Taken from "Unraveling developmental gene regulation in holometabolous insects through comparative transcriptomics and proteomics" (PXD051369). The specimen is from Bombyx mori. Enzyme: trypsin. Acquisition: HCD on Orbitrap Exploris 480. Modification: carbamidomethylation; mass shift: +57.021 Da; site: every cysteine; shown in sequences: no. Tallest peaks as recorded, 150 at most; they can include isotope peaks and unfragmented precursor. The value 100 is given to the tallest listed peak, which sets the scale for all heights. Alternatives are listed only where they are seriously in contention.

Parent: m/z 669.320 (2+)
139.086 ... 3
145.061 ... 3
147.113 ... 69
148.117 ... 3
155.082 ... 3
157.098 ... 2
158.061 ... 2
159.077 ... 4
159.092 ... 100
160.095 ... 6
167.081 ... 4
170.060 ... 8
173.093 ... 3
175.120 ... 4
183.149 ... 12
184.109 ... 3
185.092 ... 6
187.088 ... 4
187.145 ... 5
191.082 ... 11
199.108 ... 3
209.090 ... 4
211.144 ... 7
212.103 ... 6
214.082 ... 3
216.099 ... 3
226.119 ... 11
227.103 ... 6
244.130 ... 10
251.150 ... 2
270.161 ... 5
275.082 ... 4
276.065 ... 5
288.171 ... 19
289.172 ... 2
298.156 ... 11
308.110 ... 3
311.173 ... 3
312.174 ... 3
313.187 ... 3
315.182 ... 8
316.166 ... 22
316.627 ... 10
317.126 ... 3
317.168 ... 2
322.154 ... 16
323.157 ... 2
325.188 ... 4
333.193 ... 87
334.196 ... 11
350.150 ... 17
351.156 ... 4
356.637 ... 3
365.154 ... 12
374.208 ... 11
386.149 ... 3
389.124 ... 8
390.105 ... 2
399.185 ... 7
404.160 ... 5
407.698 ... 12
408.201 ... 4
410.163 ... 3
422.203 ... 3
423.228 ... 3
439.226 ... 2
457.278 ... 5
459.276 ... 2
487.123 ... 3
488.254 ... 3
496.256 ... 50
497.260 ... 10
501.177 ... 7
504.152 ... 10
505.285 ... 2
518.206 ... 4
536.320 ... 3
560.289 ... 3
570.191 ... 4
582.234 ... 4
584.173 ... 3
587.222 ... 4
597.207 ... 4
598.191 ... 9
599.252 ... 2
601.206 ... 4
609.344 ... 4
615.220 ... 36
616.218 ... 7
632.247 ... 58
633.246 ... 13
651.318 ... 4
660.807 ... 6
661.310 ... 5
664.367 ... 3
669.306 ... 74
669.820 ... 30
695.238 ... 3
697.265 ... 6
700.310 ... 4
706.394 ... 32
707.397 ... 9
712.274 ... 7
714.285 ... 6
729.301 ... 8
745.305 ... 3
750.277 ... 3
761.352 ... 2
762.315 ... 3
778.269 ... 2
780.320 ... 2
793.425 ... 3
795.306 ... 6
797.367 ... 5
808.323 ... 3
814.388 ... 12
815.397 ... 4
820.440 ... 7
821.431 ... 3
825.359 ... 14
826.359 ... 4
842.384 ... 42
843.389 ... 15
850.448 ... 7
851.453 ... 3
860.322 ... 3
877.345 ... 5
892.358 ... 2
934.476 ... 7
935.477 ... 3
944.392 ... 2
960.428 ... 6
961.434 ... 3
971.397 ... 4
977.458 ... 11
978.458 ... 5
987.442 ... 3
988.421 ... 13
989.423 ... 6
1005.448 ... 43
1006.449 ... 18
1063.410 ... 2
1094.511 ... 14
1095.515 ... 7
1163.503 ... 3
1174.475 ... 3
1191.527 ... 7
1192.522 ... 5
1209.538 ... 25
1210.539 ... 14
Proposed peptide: KDCNNPIYWK
Estimated confidence: 0.99
Molecular formula: C60H88N16O17S
Calculated monoisotopic mass: 1336.6234 Da
Backbone bonds with an ion: 9 of 9
Protein match: Uncharacterized protein (A0A8R2HNS8)
Species: Bombyx mori
Neutral mass: 1336.625 Da
Order taken from the database: none
Ion assignments: 147.113: y1; 333.193: y2; 496.256: y3; 609.344: y4; 706.394: y5; 820.440: y6; 934.476: y7; 1094.511: y8; 1209.538: y9; 244.130: b2; 404.160: b3; 518.206: b4; 632.247: b5; 316.627: b5^2; 729.301: b6; 365.154: b6^2; 842.384: b7; 1005.448: b8; 1191.527: b9; 315.182: y2-H2O; 316.166: y2-NH3; 226.119: b2-H2O; 227.103: b2-NH3; 386.149: b3-H2O; 501.177: b4-NH3; 615.220: b5-NH3; 308.110: b5-NH3^2; 712.274: b6-NH3; 356.637: b6-NH3^2; 825.359: b7-NH3; 987.442: b8-H2O; 988.421: b8-NH3; 814.388: a7; 977.458: a8; 660.807: precursor-NH3^2; 183.149: int(PI-CO); 184.109: int(NP-CO); 211.144: int(PI); 212.103: int(NP); 275.082: int(CN); 276.065: int(DC); 322.154: int(YW-CO); 325.188: int(NPI); 350.150: int(YW); 374.208: int(PIY); 389.124: int(CNN); 488.254: int(NPIY); 504.152: int(DCNN); 560.289: int(PIYW); 159.092: immonium W; 148.117: y1 isotope; 160.095: immonium W isotope; 317.126: b5^2 isotope; 317.168: y2-NH3 isotope; 323.157: int(YW-CO) isotope; 334.196: y2 isotope; 351.156: int(YW) isotope; 497.260: y3 isotope; 616.218: b5-NH3 isotope; 633.246: b5 isotope; 661.310: precursor-NH3^2 isotope; 707.397: y5 isotope; 815.397: a7 isotope; 826.359: b7-NH3 isotope; 843.389: b7 isotope; 935.477: y7 isotope; 978.458: a8 isotope; 989.423: b8-NH3 isotope; 1006.449: b8 isotope; 1095.515: y8 isotope; 1192.522: b9 isotope; 1210.539: y9 isotope